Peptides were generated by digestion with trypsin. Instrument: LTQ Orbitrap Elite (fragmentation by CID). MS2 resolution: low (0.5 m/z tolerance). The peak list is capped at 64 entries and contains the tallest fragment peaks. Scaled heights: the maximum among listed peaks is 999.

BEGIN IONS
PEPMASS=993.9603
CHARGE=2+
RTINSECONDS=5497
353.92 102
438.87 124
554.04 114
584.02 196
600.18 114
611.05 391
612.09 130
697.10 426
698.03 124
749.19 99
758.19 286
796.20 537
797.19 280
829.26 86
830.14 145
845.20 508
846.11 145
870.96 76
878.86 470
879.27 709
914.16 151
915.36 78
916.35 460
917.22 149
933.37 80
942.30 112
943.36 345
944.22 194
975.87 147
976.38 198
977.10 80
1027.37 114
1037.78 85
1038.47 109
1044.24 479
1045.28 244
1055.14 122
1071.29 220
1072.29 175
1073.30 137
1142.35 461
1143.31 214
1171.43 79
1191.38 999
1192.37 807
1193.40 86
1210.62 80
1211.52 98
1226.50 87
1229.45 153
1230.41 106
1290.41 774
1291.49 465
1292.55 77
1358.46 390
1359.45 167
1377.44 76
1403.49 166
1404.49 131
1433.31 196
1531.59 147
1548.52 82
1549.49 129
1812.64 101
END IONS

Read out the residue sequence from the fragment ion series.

From precursor m/z 993.9603 and charge 2+, the neutral mass comes to 1985.906 Da.

We read the y series from the C-terminus, starting from water plus a proton (19.018):
y? 554.04: +535.02 = an unresolved gap
y? 611.05: +57.01 = G
y? 758.19: +147.14 = F
y? 845.20: +87.01 = S
y? 916.35: +71.15 = A
y? 1044.24: +127.89 = K/Q
y? 1191.38: +147.14 = F
y? 1290.41: +99.03 = V
y? 1403.49: +113.08 = L/I
y? 1531.59: +128.10 = K/Q
Between the last y ion and the whole peptide (MH+): 455.32 = an unresolved gap

b series, N-terminal residue first, counted from a proton (1.007):
b? 584.02: +583.01 = an unresolved gap
b? 697.10: +113.08 = L/I
b? 796.20: +99.10 = V
b? 943.36: +147.16 = F
b? 1071.29: +127.93 = K/Q
b? 1142.35: +71.06 = A
b? 1229.45: +87.10 = S
b? 1548.52: +319.07 = tentatively R + Y, order unknown
b? 1812.64: +264.12 = tentatively T + Y, order unknown
Going from the last b ion to the whole peptide (MH+ minus water): 156.26 = R

The complement of y 554.04 lies 114.64 from b 1548.52: D

The steps fix [455.32](K/Q)LVF(K/Q)ASFGD[264.12]R, where a mass stands for residues that they leave open. Each L may be isoleucine.

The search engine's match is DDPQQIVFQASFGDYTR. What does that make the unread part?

455.32 Da is DDPQ, whose residues add up to 455.165.
264.12 Da is YT, whose residues add up to 264.111.
Peptide mass: 1985.912 Da (calculated).

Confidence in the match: 99%
Labelled peaks:
438.87	b4-NH3
554.04	y4
584.02	b5
611.05	y5
612.09	y5 iso1
697.10	b6
698.03	b6 iso1
758.19	y6
796.20	b7
797.19	b7 iso1
830.14	y14^2
845.20	y7
846.11	y7 iso1
879.27	y15^2
916.35	y8
917.22	y8 iso1
943.36	b8
944.22	b8 iso1
1044.24	y9
1045.28	y9 iso1
1071.29	b9
1072.29	b9 iso1
1142.35	b10
1143.31	b10 iso1
1191.38	y10
1192.37	y10 iso1
1229.45	b11
1230.41	b11 iso1
1290.41	y11
1291.49	y11 iso1
1358.46	b12-H2O
1403.49	y12
1404.49	y12 iso1
1531.59	y13
1548.52	b14
1812.64	b16